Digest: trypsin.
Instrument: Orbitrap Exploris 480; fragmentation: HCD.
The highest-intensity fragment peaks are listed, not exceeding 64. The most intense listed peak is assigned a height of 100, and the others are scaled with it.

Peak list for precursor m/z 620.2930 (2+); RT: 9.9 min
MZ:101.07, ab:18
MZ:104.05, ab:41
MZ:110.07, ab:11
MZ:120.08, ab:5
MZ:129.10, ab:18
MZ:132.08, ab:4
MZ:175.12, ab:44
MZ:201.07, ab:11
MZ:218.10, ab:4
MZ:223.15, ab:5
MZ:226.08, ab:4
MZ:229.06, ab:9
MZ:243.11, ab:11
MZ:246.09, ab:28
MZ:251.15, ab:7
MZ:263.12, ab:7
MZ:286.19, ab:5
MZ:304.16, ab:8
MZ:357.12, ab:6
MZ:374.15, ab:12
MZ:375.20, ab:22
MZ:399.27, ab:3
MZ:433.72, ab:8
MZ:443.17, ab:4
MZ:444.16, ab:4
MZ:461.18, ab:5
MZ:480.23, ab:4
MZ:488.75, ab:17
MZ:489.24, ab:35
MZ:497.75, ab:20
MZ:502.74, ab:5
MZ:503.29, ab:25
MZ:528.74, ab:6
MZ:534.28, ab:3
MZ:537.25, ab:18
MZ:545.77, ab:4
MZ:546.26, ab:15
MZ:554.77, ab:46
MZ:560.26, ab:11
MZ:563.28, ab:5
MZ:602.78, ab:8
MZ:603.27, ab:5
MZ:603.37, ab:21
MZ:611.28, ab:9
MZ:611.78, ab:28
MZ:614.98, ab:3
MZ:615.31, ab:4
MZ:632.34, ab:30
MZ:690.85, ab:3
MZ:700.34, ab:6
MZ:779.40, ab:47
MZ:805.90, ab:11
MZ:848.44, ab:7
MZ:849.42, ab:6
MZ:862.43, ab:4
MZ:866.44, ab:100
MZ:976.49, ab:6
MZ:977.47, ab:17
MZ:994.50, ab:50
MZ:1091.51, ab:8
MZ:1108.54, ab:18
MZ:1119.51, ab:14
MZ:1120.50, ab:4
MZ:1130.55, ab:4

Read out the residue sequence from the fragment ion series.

The precursor's neutral mass is 1238.571 Da, given m/z 620.2930 and charge 2+.

y-ion ladder, read starting at the C-terminus, from H2O plus a proton (19.018):
y1 175.12: +156.10 = R
y2 304.16: +129.04 = E
y3 375.20: +71.04 = A
y4 503.29: +128.09 = K
y5 632.34: +129.05 = E
y6 779.40: +147.06 = F
y7 866.44: +87.04 = S
y8 994.50: +128.06 = Q
y9 1108.54: +114.04 = N
Delta mass, final y ion to intact peptide (MH+): 131.04 = M

We read the b series from the N-terminus, starting from a proton (1.007):
b2 246.09: +245.08 = maybe M + N; order not shown
b3 374.15: +128.06 = Q
b4 461.18: +87.03 = S

The matched peptide is MNQSFEKAER, calculated mass 1238.571 Da.

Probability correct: 99%
Ions assigned:
101.07	immonium Q
104.05	immonium M
120.08	immonium F
175.12	y1
218.10	a2
229.06	b2-NH3
243.11	internal NQ
246.09	b2
304.16	y2
357.12	b3-NH3
374.15	b3
375.20	y3
433.72	y7++
443.17	b4-H2O
444.16	b4-NH3
461.18	b4
488.75	y8-H2O++
489.24	y8-NH3++
497.75	y8++
503.29	y4
545.77	y9-H2O++
546.26	y9-NH3++
554.77	y9++
611.28	parent-H2O++
611.78	parent-NH3++
615.31	y5-NH3
632.34	y5
779.40	y6
849.42	y7-NH3
866.44	y7
976.49	y8-H2O
977.47	y8-NH3
994.50	y8
1091.51	y9-NH3
1108.54	y9